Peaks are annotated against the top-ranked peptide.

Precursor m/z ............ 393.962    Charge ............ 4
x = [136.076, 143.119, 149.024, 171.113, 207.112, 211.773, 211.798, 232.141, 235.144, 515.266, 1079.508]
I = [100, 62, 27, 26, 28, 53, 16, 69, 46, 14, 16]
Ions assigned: {"232.141": "y2+", "515.266": "y5+", "171.113": "b2+", "143.119": "a2+", "136.076": "Imm-Y"}
Call: VAYVEPSRRPADGR
Probability correct: 0.60
Alternatives: none
Measured neutral mass: 1571.819 Da

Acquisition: The sample derives from Bacillus subtilis subsp. subtilis str. 168. Conditions of this sample: strain: 168. Cleaved with trypsin. Tandem mass spectra were obtained on Q Exactive.